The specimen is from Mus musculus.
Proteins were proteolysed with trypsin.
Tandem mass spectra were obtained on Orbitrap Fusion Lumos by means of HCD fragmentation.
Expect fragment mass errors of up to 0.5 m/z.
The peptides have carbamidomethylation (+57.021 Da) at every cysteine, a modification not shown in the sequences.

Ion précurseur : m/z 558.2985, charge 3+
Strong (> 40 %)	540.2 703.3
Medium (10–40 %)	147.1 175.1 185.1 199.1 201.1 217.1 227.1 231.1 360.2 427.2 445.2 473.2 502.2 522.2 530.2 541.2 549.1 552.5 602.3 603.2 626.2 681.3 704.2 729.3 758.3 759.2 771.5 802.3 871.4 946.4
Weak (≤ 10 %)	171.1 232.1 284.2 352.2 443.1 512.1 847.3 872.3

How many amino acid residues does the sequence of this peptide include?
Residues: 15.

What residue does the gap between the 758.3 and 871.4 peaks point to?
Observed 113.1, residue mass 113.1, matched to leucine or isoleucine (L/I).

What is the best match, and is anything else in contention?
LLAESEDLVTELQGR
P(correct): 0.99

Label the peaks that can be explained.
175.1 y1+, 360.2 y3+, 473.2 y4+, 602.3 y5+, 703.3 y6+, 352.2 y6++, 802.3 y7+, 227.1 b2+, 427.2 b4+, 758.3 b7+, 871.4 b8+, 771.5 y14-H2O++, 199.1 a2+, 552.5 precursor-H2O+++, 603.2 y5+ isotope, 704.2 y6+ isotope, 759.2 b7+ isotope, 872.3 b8+ isotope